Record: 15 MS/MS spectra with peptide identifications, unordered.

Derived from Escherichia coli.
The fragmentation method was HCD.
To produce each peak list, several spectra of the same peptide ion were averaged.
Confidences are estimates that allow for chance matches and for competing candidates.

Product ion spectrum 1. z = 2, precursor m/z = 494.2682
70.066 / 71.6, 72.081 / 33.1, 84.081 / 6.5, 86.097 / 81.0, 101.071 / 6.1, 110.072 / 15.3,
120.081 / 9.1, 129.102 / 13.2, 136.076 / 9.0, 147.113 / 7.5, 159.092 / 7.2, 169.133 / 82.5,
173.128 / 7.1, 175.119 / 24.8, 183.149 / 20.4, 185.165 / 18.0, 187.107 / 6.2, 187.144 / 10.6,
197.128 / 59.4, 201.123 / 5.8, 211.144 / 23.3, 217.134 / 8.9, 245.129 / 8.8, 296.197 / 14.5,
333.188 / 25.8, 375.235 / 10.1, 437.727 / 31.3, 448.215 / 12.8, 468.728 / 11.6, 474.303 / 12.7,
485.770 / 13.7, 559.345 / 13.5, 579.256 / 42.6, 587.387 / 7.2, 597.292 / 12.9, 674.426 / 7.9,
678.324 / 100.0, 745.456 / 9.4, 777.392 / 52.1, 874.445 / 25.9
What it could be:
#1 IPVVMDSAR [almost certain]
Intensity explained: 75%
Bonds covered: 7 of 8
From protein: Tryptophanase (tnaA, P0A853)
Protein's organism: Escherichia coli
Order not shown by the fragments: S7-A8
Fragment assignments:
175.119 y1+
333.188 y3+
448.215 y4+
579.256 y5+
678.324 y6+
777.392 y7+
874.445 y8+
437.727 y8++
211.144 b2+
183.149 a2+
169.133 internal-PV-CO
197.128 internal-PV
296.197 internal-PVV
70.066 imm(P)
72.081 imm(V)
86.097 imm(L/I)

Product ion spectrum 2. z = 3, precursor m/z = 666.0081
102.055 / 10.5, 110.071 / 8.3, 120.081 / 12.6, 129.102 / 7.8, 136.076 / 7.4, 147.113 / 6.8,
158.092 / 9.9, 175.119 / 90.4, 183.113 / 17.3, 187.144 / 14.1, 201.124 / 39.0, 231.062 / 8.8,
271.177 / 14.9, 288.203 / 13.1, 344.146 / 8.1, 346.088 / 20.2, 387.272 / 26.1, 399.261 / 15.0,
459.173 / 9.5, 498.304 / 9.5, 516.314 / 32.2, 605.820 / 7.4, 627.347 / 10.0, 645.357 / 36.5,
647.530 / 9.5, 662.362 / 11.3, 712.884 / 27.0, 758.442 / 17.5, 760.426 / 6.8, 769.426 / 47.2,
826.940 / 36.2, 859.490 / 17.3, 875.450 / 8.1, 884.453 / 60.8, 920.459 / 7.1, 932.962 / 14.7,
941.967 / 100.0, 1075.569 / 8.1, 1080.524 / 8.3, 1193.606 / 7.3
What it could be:
#1 IDDDLTLLSETLEEVLR and a sodium ion in place of a proton (+21.982 Da), position not fixed by the fragments [almost certain]
From protein: Protein ElaB (elaB, P0AEH5)
Protein's organism: Escherichia coli
Fragment assignments:
175.119 y1+
288.203 y2+
387.272 y3+
516.314 y4+
645.357 y5+
758.442 y6+
859.490 y7+
605.820 y10++
662.362 y11++
712.884 y12++
769.426 y13++
826.940 y14++
884.453 y15++
941.967 y16++
344.146 b3+
459.173 b4+
158.092 y1-NH3+
271.177 y2-NH3+
498.304 y4-H2O+
627.347 y5-H2O+
1080.524 y9-NH3+
1193.606 y10-NH3+
760.426 y13-H2O++
875.450 y15-H2O++
932.962 y16-H2O++
201.124 a2+
231.062 internal-DD
346.088 internal-DDD
102.055 imm(E)

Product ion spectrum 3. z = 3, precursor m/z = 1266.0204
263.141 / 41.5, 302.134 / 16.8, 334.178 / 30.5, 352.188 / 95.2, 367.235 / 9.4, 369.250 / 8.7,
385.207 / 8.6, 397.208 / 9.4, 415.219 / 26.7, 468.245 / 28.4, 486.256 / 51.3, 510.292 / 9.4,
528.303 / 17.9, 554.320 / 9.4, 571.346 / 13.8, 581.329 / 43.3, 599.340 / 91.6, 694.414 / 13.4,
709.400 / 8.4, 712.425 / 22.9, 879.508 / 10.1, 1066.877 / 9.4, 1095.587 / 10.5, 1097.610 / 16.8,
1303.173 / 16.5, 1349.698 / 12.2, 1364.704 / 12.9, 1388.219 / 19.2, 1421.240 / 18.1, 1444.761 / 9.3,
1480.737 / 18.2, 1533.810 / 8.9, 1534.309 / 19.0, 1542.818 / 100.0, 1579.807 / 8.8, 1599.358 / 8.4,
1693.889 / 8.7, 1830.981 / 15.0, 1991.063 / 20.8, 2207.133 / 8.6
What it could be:
#1 ITEALAIPVIGIGAGNVTDGQILVMHDAFGITGGHIPK [highly likely]
Intensity explained: 61%
Bonds covered: 14 of 37
From protein: 3-methyl-2-oxobutanoate hydroxymethyltransferase (panB, P31057)
Protein's organism: Escherichia coli
Order not shown by the fragments: I1-A4, P8-V9, G11-I12, G13-V17, T18-L23, H26-D27, A28-F29, G30-I31, T32-K38
Fragment assignments:
709.400 y7+
879.508 y9+
1097.610 y11+
1349.698 y13+
1480.737 y14+
1579.807 y15+
2207.133 y21+
1303.173 y26++
1388.219 y28++
1444.761 y29++
1542.818 y31++
1599.358 y32++
415.219 b4+
528.303 b5+
599.340 b6+
712.425 b7+
1533.810 y31-H2O++
1534.309 y31-NH3++
397.208 b4-H2O+
510.292 b5-H2O+
581.329 b6-H2O+
694.414 b7-H2O+
571.346 a6+
302.134 internal-TEA
367.235 internal-PVIG
369.250 internal-ALAI
385.207 internal-EALA

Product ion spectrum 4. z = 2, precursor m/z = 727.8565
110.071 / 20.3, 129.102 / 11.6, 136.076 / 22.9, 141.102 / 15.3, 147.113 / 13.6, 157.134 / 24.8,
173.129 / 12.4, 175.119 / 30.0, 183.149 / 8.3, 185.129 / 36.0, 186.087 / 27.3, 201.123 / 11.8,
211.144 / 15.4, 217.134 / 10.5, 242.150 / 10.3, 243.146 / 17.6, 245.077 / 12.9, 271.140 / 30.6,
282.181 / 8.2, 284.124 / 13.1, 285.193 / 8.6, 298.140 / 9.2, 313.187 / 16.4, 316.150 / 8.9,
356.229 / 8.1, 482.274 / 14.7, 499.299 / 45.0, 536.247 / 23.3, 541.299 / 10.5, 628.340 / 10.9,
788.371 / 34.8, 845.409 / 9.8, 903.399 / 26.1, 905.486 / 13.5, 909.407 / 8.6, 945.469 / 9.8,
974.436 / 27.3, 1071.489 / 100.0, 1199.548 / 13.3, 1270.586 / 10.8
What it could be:
#1 IAAGAPADC[+57.0215]EPQVR [almost certain]
Intensity explained: 61%
Bonds covered: 10 of 13
From protein: Arginine--tRNA ligase (argS, P11875)
Protein's organism: Escherichia coli
Order not shown by the fragments: I1-A2, P11-V13
Fragment assignments:
175.119 y1+
499.299 y4+
628.340 y5+
788.371 y6+
903.399 y7+
974.436 y8+
1071.489 y9+
536.247 y9++
1199.548 y11+
1270.586 y12+
185.129 b2+
313.187 b4+
482.274 y4-NH3+
157.134 a2+
285.193 a4+
271.140 internal-AAGA
284.124 internal-PAD

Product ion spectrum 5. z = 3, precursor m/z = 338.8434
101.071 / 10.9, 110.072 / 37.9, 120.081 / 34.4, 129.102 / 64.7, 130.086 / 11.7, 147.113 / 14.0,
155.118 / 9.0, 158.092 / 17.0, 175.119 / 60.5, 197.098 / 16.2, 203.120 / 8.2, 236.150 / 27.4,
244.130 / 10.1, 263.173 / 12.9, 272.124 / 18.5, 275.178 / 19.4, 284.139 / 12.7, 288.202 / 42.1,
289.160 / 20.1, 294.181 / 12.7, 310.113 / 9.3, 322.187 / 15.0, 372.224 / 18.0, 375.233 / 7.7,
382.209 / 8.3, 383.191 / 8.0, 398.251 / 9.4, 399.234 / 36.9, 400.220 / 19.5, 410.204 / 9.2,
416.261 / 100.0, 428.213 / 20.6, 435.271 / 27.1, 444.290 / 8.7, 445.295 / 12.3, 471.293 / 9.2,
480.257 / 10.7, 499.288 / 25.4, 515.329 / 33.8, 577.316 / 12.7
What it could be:
#1 KDGHPWFK [almost certain]
Intensity explained: 27%
Bonds covered: 5 of 7
From protein: Transcriptional regulatory protein CpxR (cpxR, P0AE88)
Protein's organism: Escherichia coli
Order not shown by the fragments: K1-D2, G3-H4
Fragment assignments:
147.113 y1+
294.181 y2+
480.257 y3+
577.316 y4+
289.160 y4++
244.130 b2+
129.102 y1-H2O+
130.086 y1-NH3+
110.072 imm(H)
120.081 imm(F)

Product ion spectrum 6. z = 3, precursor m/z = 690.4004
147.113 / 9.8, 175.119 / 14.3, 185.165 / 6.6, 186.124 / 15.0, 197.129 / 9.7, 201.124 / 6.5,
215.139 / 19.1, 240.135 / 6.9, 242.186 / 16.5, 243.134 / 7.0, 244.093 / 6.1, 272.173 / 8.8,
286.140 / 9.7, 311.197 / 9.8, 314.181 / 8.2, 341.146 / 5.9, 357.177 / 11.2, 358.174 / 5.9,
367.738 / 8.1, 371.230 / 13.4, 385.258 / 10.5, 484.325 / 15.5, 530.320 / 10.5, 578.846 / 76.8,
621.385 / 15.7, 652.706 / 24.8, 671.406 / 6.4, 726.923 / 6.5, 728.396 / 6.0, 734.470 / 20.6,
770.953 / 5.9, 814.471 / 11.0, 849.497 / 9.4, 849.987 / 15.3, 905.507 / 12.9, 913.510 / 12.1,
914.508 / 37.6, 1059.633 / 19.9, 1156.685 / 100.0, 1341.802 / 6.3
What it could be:
#1 IKEASAQGKPPLDIHVLPR [almost certain]
Intensity explained: 84%
Bonds covered: 15 of 18
From protein: Protein FdhE (fdhE, P13024)
Protein's organism: Escherichia coli
Order not shown by the fragments: A6-Q7, G8-K9, P11-L12
Fragment assignments:
175.119 y1+
272.173 y2+
385.258 y3+
484.325 y4+
621.385 y5+
311.197 y5++
734.470 y6+
367.738 y6++
849.497 y7+
1059.633 y9+
530.320 y9++
1156.685 y10+
578.846 y10++
1341.802 y12+
671.406 y12++
770.953 y14++
814.471 y15++
849.987 y16++
914.508 y17++
652.706 y18+++
242.186 b2+
371.230 b3+
728.396 b7+
913.510 b9+
726.923 y13-NH3++
905.507 y17-H2O++
186.124 internal-GK
314.181 internal-QGK
358.174 internal-ASAQ

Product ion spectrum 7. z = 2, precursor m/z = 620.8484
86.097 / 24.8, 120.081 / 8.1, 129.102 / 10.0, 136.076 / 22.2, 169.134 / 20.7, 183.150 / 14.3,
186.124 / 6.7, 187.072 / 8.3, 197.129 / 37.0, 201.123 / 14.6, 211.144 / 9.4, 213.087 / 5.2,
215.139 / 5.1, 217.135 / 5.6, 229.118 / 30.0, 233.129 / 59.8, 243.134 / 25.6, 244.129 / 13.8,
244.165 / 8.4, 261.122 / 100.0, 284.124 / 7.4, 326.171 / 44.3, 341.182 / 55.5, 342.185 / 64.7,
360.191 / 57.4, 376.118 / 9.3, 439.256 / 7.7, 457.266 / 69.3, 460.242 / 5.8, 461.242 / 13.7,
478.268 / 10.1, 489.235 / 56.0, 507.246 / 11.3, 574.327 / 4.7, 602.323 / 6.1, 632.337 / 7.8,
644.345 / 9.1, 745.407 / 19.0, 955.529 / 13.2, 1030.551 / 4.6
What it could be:
#1 IPDAVLAAEVSR [highly likely]
Intensity explained: 13%
Bonds covered: 3 of 11
From protein: Dimethyl sulfoxide reductase DmsA (dmsA, P18775)
Protein's organism: Escherichia coli
Order not shown by the fragments: I1-P2, A4-L6, A7-R12
Fragment assignments:
632.337 y6+
1030.551 y10+
211.144 b2+
326.171 b3+
478.268 b5-H2O+
183.150 a2+
86.097 imm(L/I)

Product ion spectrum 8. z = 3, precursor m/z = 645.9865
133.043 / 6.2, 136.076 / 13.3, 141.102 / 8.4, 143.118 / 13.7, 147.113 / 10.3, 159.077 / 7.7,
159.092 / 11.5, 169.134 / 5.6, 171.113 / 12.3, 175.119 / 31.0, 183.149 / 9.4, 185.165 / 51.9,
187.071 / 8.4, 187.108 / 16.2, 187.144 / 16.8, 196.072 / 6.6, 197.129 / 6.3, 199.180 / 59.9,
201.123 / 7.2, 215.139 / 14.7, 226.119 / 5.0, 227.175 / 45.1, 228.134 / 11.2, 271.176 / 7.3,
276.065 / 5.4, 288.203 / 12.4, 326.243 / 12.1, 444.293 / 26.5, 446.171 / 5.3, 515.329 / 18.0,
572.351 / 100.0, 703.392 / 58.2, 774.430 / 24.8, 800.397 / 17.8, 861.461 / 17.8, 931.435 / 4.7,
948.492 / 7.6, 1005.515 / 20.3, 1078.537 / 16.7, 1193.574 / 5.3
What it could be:
#1 IIVAC[+57.0215]DAGMGSSAMGAGVLR [almost certain]
Intensity explained: 73%
Bonds covered: 14 of 19
From protein: PTS system mannitol-specific EIICBA component (mtlA, P00550)
Protein's organism: Escherichia coli
Order not shown by the fragments: A4-A7, G17-V18
Fragment assignments:
175.119 y1+
288.203 y2+
444.293 y4+
515.329 y5+
572.351 y6+
703.392 y7+
774.430 y8+
861.461 y9+
948.492 y10+
1005.515 y11+
1193.574 y13+
227.175 b2+
326.243 b3+
800.397 b8+
931.435 b9+
271.176 y2-NH3+
199.180 a2+
143.118 internal-VA-CO
159.077 internal-SA
171.113 internal-VA
187.071 internal-DA
228.134 internal-AGV
276.065 internal-C[+57.0215]D
446.171 internal-VAC[+57.0215]D
133.043 imm(C(cam))

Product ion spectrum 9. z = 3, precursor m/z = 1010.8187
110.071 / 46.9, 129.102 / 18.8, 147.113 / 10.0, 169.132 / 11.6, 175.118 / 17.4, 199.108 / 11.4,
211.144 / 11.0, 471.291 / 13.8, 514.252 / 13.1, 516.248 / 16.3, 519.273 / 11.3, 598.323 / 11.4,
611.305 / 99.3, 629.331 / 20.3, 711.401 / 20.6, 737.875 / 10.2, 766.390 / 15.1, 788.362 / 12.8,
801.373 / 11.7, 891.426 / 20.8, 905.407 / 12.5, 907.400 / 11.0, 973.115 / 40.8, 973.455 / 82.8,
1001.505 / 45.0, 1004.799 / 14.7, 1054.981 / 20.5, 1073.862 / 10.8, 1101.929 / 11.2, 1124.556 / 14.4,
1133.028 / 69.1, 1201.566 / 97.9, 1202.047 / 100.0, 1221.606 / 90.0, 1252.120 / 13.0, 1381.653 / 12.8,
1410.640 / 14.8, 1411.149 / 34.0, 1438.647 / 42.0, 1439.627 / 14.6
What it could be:
#1 IPTSMVHGVTLSTMHGC[+57.0215]PPHEIEAIC[+57.0215]R [highly likely]
Intensity explained: 80%
Bonds covered: 13 of 26
From protein: Putative oxidoreductase YgfK (ygfK, Q46811)
Protein's organism: Escherichia coli
Order not shown by the fragments: T3-V6, G8-V9, T10-M14, H20-E23, A24-C26
Fragment assignments:
175.118 y1+
519.273 y4+
514.252 y8++
1124.556 y9+
1221.606 y10+
611.305 y10++
1381.653 y11+
1438.647 y12+
788.362 y13++
1054.981 y18++
1133.028 y20++
1201.566 y21++
1410.640 y25++
973.115 y26+++
211.144 b2+
629.331 b6+
766.390 b7+
1004.799 precursor-H2O+++
199.108 internal-PT
516.248 internal-PTSMV
110.071 imm(H)
973.455 y26+++ isotope
1202.047 y21++ isotope
1411.149 y25++ isotope
1439.627 y12+ isotope

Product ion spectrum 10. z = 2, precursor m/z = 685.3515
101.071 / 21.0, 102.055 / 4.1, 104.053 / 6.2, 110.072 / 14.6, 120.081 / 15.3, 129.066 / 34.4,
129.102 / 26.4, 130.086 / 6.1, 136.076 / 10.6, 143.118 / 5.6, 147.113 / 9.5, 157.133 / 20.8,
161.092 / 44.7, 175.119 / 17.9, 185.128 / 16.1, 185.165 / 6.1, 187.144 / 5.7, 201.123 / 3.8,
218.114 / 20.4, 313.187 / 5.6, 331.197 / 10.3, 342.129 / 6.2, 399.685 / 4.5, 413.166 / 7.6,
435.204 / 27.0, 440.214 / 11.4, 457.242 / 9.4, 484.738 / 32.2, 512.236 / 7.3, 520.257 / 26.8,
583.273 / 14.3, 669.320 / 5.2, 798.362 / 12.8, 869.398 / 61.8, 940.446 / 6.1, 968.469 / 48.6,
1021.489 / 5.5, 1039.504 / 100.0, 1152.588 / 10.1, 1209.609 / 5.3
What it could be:
#1 KDVNPDEAVAIGAA [almost certain]
Intensity explained: 81%
Bonds covered: 8 of 13
From protein: Chaperone protein DnaK (dnaK, P0A6Y8)
Protein's organism: Escherichia coli
Order not shown by the fragments: K1-N4, P5-D6
Fragment assignments:
161.092 y2+
218.114 y3+
331.197 y4+
457.242 b4+
669.320 b6+
798.362 b7+
399.685 b7++
869.398 b8+
435.204 b8++
968.469 b9+
484.738 b9++
1039.504 b10+
520.257 b10++
1152.588 b11+
1209.609 b12+
313.187 y4-H2O+
440.214 b4-NH3+
1021.489 b10-H2O+
101.071 internal-GA-CO
129.066 internal-GA
157.133 internal-AI-CO
185.128 internal-AI
342.129 internal-PDE
413.166 internal-PDEA
512.236 internal-PDEAV
583.273 internal-PDEAVA
102.055 imm(E)

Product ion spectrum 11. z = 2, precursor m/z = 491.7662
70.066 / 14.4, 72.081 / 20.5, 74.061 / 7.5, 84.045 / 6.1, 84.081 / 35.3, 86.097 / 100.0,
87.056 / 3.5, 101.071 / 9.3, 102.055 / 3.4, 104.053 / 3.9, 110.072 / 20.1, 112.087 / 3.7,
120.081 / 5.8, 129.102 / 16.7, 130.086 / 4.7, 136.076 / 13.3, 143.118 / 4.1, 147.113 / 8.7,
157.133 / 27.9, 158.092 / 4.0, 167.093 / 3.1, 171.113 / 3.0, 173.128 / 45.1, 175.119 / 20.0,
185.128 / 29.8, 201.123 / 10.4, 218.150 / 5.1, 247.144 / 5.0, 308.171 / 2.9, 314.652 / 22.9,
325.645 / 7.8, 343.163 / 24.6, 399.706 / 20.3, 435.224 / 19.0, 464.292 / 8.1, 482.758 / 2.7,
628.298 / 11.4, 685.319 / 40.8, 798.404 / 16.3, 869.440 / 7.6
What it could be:
#1 IAIGHGQMR [almost certain]
Intensity explained: 65%
Bonds covered: 5 of 8
From protein: Transcription-repair-coupling factor (mfd, P30958)
Protein's organism: Escherichia coli
Order not shown by the fragments: H5-M8
Fragment assignments:
175.119 y1+
628.298 y5+
314.652 y5++
685.319 y6+
343.163 y6++
798.404 y7+
399.706 y7++
869.440 y8+
435.224 y8++
185.128 b2+
158.092 y1-NH3+
157.133 a2+
482.758 precursor-H2O++
143.118 internal-IG-CO
171.113 internal-IG
308.171 internal-IGH
84.045 imm(Q-NH3)
86.097 imm(L/I)
101.071 imm(Q)
104.053 imm(M)
110.072 imm(H)
112.087 imm(R-NH3)

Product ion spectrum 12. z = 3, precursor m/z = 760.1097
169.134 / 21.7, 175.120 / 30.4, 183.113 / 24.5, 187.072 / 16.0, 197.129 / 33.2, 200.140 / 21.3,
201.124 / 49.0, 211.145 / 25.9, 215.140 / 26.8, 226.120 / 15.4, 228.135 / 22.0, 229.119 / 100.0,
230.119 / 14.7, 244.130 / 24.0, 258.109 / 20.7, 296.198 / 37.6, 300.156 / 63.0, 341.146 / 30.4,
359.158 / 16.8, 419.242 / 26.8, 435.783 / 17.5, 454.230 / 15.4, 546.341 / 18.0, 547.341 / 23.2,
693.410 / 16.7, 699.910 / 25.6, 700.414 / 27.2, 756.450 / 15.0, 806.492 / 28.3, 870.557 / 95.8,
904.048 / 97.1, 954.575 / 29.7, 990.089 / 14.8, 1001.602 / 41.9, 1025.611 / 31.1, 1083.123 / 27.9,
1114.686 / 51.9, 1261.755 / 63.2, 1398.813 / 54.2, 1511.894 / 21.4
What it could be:
#1 IDAATPVVLHFLMPLIKPFR [almost certain]
Intensity explained: 89%
Bonds covered: 14 of 19
From protein: Uncharacterized HTH-type transcriptional regulator YafC (yafC, P30864)
Protein's organism: Escherichia coli
Order not shown by the fragments: P6-V8, P14-I16, P18-F19
Fragment assignments:
175.120 y1+
419.242 y3+
547.341 y4+
870.557 y7+
435.783 y7++
1001.602 y8+
1114.686 y9+
1261.755 y10+
1398.813 y11+
699.910 y11++
1511.894 y12+
756.450 y12++
904.048 y15++
954.575 y16++
990.089 y17++
1025.611 y18++
1083.123 y19++
229.119 b2+
300.156 b3+
454.230 b5-H2O+
201.124 a2+
169.134 internal-PV-CO
187.072 internal-DA
197.129 internal-PV
211.145 internal-PL
226.120 internal-AAT-H2O
244.130 internal-AAT
258.109 internal-DAA
296.198 internal-PVV
359.158 internal-DAAT
546.341 internal-PVVLH
693.410 internal-PVVLHF
230.119 b2+ isotope
700.414 y11++ isotope

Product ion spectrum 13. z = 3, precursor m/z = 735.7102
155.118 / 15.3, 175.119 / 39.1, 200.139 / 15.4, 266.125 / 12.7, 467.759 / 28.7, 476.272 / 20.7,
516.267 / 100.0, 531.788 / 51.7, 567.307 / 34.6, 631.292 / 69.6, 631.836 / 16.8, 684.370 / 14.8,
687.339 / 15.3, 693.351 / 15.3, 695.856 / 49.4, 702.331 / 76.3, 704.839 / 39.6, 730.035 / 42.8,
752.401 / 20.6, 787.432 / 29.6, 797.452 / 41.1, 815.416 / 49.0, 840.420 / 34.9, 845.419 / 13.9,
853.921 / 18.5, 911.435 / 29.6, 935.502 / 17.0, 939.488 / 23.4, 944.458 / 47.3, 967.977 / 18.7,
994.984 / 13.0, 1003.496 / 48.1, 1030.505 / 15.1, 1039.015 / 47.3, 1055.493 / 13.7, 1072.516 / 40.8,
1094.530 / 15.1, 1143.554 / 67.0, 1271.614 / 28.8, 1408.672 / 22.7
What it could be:
#1 KAAIDNAIHQAQELAN[+0.9840]GFHR [almost certain]
Intensity explained: 85%
Bonds covered: 16 of 19
From protein: Uncharacterized protein YggE (yggE, P0ADS6)
Protein's organism: Escherichia coli
Order not shown by the fragments: N6-A7, G17-H19
Fragment assignments:
175.119 y1+
516.267 y4+
631.292 y5+
702.331 y6+
815.416 y7+
944.458 y8+
1072.516 y9+
1143.554 y10+
1271.614 y11+
1408.672 y12+
704.839 y12++
853.921 y15++
911.435 y16++
967.977 y17++
1003.496 y18++
1039.015 y19++
200.139 b2+
684.370 b7+
797.452 b8+
467.759 b9++
531.788 b10++
567.307 b11++
695.856 b13++
752.401 b14++
1055.493 y9-NH3+
994.984 y18-NH3++
1030.505 y19-NH3++
687.339 b13-NH3++
730.035 precursor-NH3+++
266.125 internal-HQ

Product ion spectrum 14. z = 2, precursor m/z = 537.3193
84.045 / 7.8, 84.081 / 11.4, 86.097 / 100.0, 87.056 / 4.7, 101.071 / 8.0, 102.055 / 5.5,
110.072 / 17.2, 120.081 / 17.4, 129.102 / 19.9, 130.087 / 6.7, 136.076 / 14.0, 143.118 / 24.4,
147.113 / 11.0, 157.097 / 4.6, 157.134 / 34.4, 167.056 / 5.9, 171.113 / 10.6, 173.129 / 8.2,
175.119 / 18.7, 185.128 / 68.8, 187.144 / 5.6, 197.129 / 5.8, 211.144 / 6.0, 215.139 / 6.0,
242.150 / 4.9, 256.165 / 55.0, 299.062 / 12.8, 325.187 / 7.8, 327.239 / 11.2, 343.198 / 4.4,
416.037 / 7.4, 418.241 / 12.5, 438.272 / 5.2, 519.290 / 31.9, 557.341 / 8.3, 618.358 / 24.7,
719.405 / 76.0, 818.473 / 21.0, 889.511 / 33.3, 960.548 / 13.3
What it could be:
#1 IAAVTVTGSVR [almost certain]
Intensity explained: 72%
Bonds covered: 8 of 10
From protein: Succinate semialdehyde dehydrogenase [NAD(P)+] Sad (sad, P76149)
Protein's organism: Escherichia coli
Order not shown by the fragments: G8-V10
Fragment assignments:
175.119 y1+
418.241 y4+
519.290 y5+
618.358 y6+
719.405 y7+
818.473 y8+
889.511 y9+
960.548 y10+
185.128 b2+
256.165 b3+
438.272 b5-H2O+
157.134 a2+
143.118 internal-AV-CO
171.113 internal-AV
242.150 internal-AAV
343.198 internal-AAVT
86.097 imm(L/I)

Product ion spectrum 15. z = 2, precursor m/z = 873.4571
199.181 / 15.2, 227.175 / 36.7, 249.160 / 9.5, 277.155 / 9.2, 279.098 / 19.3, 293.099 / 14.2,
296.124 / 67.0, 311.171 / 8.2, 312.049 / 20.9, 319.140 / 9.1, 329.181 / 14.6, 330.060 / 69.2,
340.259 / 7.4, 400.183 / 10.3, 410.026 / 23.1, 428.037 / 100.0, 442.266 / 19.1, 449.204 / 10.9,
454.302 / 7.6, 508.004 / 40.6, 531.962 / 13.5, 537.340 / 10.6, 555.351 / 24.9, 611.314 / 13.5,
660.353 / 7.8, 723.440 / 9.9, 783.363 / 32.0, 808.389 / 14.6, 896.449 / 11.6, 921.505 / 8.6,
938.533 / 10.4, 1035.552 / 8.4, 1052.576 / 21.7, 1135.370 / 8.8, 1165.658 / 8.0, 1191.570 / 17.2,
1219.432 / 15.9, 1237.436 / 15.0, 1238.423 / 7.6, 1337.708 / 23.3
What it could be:
#1 ILINTPASQGGIGDLYN [almost certain]
Intensity explained: 46%
Bonds covered: 10 of 16
From protein: Bifunctional aldehyde-alcohol dehydrogenase AdhE (adhE, P0A9Q7)
Protein's organism: Escherichia coli
Order not shown by the fragments: P6-A7, S8-Q9, G13-D14, Y16-N17
Fragment assignments:
296.124 y2+
808.389 y8+
1191.570 y12+
227.175 b2+
340.259 b3+
454.302 b4+
555.351 b5+
723.440 b7+
938.533 b9+
1052.576 b11+
1165.658 b12+
1337.708 b14+
279.098 y2-NH3+
537.340 b5-H2O+
921.505 b9-NH3+
1035.552 b11-NH3+
199.181 a2+
311.171 internal-INT-H2O
329.181 internal-INT
442.266 internal-LINT
449.204 internal-GDLY